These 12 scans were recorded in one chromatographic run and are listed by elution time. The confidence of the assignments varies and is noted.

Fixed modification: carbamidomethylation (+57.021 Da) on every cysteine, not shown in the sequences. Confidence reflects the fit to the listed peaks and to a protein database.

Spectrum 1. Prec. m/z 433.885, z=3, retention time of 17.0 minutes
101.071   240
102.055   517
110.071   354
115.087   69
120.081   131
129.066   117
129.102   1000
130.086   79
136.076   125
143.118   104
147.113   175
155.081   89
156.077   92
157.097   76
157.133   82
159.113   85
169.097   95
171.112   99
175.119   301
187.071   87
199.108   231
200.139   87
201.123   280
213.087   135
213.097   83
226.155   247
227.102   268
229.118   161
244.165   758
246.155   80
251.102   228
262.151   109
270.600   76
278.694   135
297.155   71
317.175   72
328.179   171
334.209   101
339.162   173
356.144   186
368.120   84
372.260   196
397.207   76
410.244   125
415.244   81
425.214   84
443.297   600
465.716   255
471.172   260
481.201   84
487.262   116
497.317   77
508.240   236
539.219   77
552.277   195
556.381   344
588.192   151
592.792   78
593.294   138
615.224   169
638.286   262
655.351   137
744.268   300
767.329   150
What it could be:
1. PEEDSGELAKPK | 99%
Explained peaks:
102.055 → Imm-E
129.102 → y1-H2O
130.086 → y1-NH3
147.113 → y1
199.108 → a2
226.155 → y2-H2O
227.102 → b2
244.165 → y2
278.694 → y5^2
334.209 → y6-H2O^2
356.144 → b3
372.260 → y3
415.244 → y8^2
443.297 → y4
471.172 → b4
556.381 → y5
592.792 → y11-H2O^2
615.224 → b6
744.268 → b7

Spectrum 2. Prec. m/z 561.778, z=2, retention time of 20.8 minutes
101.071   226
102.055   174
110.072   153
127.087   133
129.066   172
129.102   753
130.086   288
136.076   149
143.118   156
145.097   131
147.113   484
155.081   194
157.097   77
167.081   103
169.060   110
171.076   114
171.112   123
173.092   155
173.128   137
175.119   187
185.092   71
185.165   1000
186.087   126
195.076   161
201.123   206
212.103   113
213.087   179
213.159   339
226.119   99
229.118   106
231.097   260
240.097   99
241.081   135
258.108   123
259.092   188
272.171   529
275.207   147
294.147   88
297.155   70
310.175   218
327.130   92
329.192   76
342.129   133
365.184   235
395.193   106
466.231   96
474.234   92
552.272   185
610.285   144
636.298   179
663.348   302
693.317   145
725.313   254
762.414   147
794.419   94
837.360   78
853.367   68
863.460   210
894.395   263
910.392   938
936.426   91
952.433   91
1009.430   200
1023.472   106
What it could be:
1. IVGQN(+0.98)SGTSMK | 98%
Explained peaks:
101.071 → Imm-Q
129.102 → y1-H2O
130.086 → y1-NH3
147.113 → y1
185.165 → a2
213.159 → b2
365.184 → y3
466.231 → y4
610.285 → y6
725.313 → y7
853.367 → y8
910.392 → y9

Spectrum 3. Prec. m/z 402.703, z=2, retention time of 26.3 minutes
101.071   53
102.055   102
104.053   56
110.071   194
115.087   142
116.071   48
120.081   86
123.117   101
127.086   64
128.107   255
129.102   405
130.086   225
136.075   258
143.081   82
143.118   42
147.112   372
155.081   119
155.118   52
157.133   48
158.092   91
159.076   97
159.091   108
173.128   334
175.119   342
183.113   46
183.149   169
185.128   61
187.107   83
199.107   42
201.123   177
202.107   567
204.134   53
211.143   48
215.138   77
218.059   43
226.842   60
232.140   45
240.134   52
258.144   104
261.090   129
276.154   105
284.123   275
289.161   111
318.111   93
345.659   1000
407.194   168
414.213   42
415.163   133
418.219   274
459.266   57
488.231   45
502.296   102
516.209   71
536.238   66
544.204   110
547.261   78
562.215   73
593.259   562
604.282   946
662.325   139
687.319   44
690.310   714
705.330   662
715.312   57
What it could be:
1. VTGEWGR | 99%
Explained peaks:
102.055 → Imm-E
158.092 → y1-NH3
159.091 → Imm-W
173.128 → a2
175.119 → y1
183.113 → b2-H2O
201.123 → b2
232.140 → y2
240.134 → b3-H2O
258.144 → b3
418.219 → y3
547.261 → y4
604.282 → y5
687.319 → y6-H2O
705.330 → y6

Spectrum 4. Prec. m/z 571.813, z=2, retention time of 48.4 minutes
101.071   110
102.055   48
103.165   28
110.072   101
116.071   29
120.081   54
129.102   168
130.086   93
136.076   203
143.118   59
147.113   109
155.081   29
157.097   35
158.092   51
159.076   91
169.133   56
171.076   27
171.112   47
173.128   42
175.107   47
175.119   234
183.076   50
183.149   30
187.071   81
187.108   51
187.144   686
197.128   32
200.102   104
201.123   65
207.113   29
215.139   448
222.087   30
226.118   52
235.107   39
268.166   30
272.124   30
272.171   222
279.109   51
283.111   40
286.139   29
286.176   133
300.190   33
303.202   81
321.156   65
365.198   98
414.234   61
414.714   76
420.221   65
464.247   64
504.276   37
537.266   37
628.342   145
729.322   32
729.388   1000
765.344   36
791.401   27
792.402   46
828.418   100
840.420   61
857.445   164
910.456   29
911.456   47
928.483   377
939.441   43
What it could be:
1. TLAQPQSLER | 99%
Explained peaks:
101.071 → Imm-Q
102.055 → Imm-E
158.092 → y1-NH3
173.128 → internal SL-CO
175.119 → y1
187.144 → a2
197.128 → b2-H2O
200.102 → internal AQ
201.123 → internal SL
215.139 → b2
226.118 → internal QP
268.166 → b3-H2O
286.176 → b3
365.198 → y6^2
414.234 → b4
420.221 → y7-H2O^2
504.276 → y4
729.388 → y6
840.420 → y7-NH3
857.445 → y7
911.456 → y8-NH3
928.483 → y8

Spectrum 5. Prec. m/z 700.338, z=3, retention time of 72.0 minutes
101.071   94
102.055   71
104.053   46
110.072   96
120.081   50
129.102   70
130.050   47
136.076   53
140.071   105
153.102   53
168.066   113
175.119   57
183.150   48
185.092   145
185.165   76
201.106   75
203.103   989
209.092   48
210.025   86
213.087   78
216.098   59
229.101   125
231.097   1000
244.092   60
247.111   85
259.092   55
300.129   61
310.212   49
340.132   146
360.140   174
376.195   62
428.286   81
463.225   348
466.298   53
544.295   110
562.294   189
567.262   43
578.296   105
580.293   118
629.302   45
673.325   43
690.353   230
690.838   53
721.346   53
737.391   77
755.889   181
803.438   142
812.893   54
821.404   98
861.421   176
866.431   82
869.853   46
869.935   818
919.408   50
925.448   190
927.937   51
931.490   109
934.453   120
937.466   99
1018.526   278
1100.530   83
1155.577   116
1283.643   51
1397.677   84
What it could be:
1. TEEPMLNQHSQLQVSSNR selected as M+1 | 99%
Explained peaks:
101.071 → Imm-Q
102.055 → Imm-E
104.053 → Imm-M
110.072 → Imm-H
175.119 → y1
201.106 → internal PM-CO
203.103 → a2
213.087 → b2-H2O
216.098 → internal SQ
229.101 → internal PM
231.097 → b2
259.092 → internal EE
360.140 → b3
376.195 → y3
463.225 → y4
562.294 → y5
578.296 → y10^2
580.293 → y15^3
673.325 → y6-NH3
690.353 → y6
690.838 → y12-NH3^2
721.346 → internal PMLNQH
755.889 → y13^2
803.438 → y7
812.893 → y14-NH3^2
821.404 → y14^2
861.421 → y15-NH3^2
869.935 → y15^2
925.448 → y16-H2O^2
931.490 → y8
934.453 → y16^2
1018.526 → y9
1155.577 → y10
1283.643 → y11
1397.677 → y12

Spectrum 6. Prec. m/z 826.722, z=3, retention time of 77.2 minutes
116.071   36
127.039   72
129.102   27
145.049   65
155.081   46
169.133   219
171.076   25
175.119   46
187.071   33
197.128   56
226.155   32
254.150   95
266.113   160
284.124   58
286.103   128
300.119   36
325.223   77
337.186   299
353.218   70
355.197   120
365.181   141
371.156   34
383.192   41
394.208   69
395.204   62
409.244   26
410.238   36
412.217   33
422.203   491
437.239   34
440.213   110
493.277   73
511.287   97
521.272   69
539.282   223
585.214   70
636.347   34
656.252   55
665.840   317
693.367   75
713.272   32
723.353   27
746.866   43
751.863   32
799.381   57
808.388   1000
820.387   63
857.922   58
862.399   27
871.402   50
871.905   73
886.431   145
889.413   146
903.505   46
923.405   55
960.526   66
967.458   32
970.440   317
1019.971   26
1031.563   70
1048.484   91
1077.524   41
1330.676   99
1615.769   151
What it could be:
1. GPEVTSQ(+0.98)GVQTSSPACKQEKDDK selected as M+1 | 40%
2. GPDIGEVKDGTECGIDHICIHR | 15%
3. GPEVTSQGVQTSSPACKQEKDDK selected as M+2 | 10%
4. GPEVTSQGVQTSSPACKQ(+0.98)EKDDK selected as M+1 | 5%
5. something else | 30%
Explained peaks, taking the likeliest candidate:
129.102 → y1-H2O
155.081 → b2
266.113 → b3-H2O
284.124 → b3
355.197 → a4
365.181 → b4-H2O
383.192 → b4
820.387 → prec-H2O^3
889.413 → y16^2

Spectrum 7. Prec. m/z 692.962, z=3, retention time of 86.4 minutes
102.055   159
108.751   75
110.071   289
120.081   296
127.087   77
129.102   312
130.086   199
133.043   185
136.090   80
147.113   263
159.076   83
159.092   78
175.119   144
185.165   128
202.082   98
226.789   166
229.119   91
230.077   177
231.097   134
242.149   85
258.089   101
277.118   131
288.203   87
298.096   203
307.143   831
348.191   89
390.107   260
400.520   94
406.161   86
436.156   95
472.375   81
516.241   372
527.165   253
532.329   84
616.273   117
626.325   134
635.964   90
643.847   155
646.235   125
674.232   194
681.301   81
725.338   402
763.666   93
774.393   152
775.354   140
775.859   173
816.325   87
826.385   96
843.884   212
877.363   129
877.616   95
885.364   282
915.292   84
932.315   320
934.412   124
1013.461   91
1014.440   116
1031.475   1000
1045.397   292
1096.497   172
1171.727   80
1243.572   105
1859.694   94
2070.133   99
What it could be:
1. NDCHFEELPCVRPDCK selected as M+1 | 99%
Explained peaks:
102.055 → Imm-E
110.071 → Imm-H
120.081 → Imm-F
129.102 → y1-H2O
130.086 → y1-NH3
133.043 → Imm-C(cam)
147.113 → y1
202.082 → a2
230.077 → b2
258.089 → internal PC
277.118 → internal FE
298.096 → internal CH
307.143 → y2
390.107 → b3
406.161 → internal FEE
516.241 → y8^2
527.165 → b4
616.273 → y14^3
646.235 → a5
674.232 → b5
725.338 → internal PCVRPD
774.393 → y6
775.354 → y12^2
775.859 → y12^2 13C
843.884 → y13^2
885.364 → b14^2
915.292 → b7-NH3
932.315 → b7
934.412 → y7
1013.461 → y8-H2O
1014.440 → y8-NH3
1031.475 → y8
1045.397 → b8

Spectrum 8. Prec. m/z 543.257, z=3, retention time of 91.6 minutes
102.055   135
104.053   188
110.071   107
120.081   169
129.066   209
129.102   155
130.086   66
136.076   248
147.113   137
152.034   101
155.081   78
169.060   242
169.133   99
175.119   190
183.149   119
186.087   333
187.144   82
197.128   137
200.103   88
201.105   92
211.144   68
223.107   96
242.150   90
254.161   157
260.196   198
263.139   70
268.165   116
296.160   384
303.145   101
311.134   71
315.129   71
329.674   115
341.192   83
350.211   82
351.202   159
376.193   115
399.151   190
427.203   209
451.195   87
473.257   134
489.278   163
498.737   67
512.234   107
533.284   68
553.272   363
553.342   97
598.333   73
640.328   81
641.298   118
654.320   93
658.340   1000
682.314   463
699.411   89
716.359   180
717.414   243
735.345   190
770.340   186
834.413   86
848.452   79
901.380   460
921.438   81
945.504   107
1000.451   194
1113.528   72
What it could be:
1. GQEAGALVMEVDHDR selected as M+1 | 99%
Explained peaks:
102.055 → Imm-E
104.053 → Imm-M
110.071 → Imm-H
169.060 → b2-NH3
175.119 → y1
186.087 → b2
200.103 → internal AGA
242.150 → internal GAL
315.129 → b3
427.203 → y3
451.195 → y7^2
641.298 → y5
770.340 → y6
901.380 → y7
1000.451 → y8
1113.528 → y9

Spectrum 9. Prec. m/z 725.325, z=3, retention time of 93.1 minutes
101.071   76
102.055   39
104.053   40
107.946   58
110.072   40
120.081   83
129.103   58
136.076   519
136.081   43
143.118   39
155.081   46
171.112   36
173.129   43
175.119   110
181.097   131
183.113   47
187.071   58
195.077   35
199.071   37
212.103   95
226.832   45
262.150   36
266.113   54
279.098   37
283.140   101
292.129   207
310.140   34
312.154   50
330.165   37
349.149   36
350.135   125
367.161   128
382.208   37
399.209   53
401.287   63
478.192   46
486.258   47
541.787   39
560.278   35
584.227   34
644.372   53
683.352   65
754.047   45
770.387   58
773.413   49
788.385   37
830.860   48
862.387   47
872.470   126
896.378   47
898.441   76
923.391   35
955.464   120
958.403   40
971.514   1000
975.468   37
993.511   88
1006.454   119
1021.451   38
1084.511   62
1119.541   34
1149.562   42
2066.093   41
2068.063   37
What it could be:
1. NPAVMMGAEGMEGGASGNLHSR selected as M+1 | 99%
Explained peaks:
102.055 → Imm-E
104.053 → Imm-M
110.072 → Imm-H
175.119 → y1
195.077 → b2-NH3
212.103 → b2
262.150 → y2
266.113 → b3-NH3
283.140 → b3
382.208 → b4
399.209 → y3
683.352 → y6
770.387 → y7
830.860 → y17^2
896.378 → y18^2
898.441 → y9
955.464 → y10
958.403 → b10
1021.451 → y21-NH3^2
1084.511 → y11

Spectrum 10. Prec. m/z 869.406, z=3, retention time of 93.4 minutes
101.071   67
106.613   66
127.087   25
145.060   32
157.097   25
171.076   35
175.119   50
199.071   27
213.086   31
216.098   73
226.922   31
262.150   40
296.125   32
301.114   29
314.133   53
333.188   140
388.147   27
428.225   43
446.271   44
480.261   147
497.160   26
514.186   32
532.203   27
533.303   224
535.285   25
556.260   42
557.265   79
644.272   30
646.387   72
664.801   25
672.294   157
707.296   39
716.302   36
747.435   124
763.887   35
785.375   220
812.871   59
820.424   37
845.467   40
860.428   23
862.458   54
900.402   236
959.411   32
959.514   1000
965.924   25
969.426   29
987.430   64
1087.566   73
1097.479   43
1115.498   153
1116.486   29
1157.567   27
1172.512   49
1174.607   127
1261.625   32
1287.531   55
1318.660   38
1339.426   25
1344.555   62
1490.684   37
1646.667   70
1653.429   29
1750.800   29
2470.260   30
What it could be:
1. RDGVEDIDSQGDGSSQPDTISIASR selected as M+1 | 99%
Explained peaks:
101.071 → Imm-Q
145.060 → internal GS
157.097 → internal GV
175.119 → y1
213.086 → internal PD
216.098 → internal SQ
262.150 → y2
296.125 → internal PDT-H2O
301.114 → internal QGD
314.133 → internal PDT
333.188 → y3
388.147 → internal DSQG
428.225 → b4
446.271 → y4
480.261 → y9^2
533.303 → y5
535.285 → y10-H2O^2
557.265 → b5
644.272 → b12^2
646.387 → y6
672.294 → b6
707.296 → b14-H2O^2
716.302 → b14^2
747.435 → y7
785.375 → b7
862.458 → y8
900.402 → b8
959.514 → y9
969.426 → b9-H2O
987.430 → b9
1087.566 → y10
1097.479 → b10-H2O
1115.498 → b10
1157.567 → y11-NH3
1172.512 → b11
1174.607 → y11
1261.625 → y12
1287.531 → b12
1318.660 → y13
1344.555 → b13
1490.684 → y15
1646.667 → b16

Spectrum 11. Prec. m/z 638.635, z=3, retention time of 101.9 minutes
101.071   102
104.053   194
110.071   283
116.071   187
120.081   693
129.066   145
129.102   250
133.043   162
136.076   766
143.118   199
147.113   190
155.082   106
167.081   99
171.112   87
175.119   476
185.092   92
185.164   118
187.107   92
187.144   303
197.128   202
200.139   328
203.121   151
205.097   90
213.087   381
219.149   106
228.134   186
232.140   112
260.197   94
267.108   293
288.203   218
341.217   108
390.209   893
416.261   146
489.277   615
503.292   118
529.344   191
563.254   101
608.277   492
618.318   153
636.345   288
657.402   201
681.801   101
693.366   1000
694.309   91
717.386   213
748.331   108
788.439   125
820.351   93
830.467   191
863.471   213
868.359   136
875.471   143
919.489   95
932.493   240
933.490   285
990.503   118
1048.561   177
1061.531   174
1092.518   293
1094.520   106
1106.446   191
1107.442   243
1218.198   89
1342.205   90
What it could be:
1. HEGLGNPDCGSMQLQLR selected as M+2 | 99%
Explained peaks:
101.071 → Imm-Q
104.053 → Imm-M
110.071 → Imm-H
133.043 → Imm-C(cam)
175.119 → y1
228.134 → internal GLG
267.108 → b2
288.203 → y2
416.261 → y3
529.344 → y4
608.277 → b6
657.402 → y5
788.439 → y6
820.351 → b8
875.471 → y7
932.493 → y8
933.490 → y8 13C
1092.518 → y9

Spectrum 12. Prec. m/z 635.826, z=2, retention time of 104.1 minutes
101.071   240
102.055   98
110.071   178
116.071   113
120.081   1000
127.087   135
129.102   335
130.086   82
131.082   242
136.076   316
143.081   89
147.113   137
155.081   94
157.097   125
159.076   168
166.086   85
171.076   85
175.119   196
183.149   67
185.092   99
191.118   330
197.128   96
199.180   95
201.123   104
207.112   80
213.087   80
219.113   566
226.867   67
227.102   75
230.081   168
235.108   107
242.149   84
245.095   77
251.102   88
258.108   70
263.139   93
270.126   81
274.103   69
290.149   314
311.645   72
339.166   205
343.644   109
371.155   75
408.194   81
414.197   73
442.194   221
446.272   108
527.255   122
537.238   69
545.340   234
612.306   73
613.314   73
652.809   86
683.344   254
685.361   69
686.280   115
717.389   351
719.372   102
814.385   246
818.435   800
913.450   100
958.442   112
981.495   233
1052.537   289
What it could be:
1. FAAYTGDVSALR | 99%
Explained peaks:
120.081 → Imm-F
131.082 → internal TG-CO
136.076 → Imm-Y
143.081 → internal AA
159.076 → internal TG
175.119 → y1
191.118 → a2
207.112 → internal AY-CO
219.113 → b2
235.108 → internal AY
274.103 → internal TGD
290.149 → b3
446.272 → y4
545.340 → y5
717.389 → y7
818.435 → y8
981.495 → y9
1052.537 → y10

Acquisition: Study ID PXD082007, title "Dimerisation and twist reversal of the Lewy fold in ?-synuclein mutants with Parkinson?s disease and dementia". Taxonomy: Homo sapiens. Experimental condition: material: brain; extract: sarkosyl-insoluble fraction; clinical group: Parkinson's disease; method: label-free LC-MS/MS, Q Exactive Plus. The proteins underwent trypsin digestion. Fragmentation was carried out by HCD.